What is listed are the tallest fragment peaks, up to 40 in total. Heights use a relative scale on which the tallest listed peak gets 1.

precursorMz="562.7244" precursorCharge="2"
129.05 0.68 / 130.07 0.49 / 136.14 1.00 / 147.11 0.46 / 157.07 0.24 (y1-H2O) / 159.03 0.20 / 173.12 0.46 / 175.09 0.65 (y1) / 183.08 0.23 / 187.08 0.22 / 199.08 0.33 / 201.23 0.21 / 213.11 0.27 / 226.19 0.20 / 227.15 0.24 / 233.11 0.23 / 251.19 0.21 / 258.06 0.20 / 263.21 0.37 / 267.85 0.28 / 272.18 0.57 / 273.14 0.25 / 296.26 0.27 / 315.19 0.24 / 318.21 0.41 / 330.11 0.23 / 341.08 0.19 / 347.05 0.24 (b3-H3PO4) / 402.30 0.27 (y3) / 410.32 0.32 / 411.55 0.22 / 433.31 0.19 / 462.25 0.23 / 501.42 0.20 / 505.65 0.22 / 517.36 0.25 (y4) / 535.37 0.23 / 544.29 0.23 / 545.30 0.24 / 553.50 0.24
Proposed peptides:
1. YNS[Phospho]YDINR [95%]
PTMs: phosphorylation on S3; Mass error: +0.6 ppm; Intensity explained: 13%; Cleavages seen: 3 of 7; Protein match: DENN domain-containing protein 5B (Dennd5b, A2RSQ0); Position in protein: 176-183; Neutral mass: 1123.434 Da; Order taken from the database: Y1-Y4, I6-N7

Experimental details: Material from Mus musculus was analysed. Mass spectrometer: Orbitrap Fusion Lumos. Fragments were measured at unit resolution, so match them within 0.5 m/z.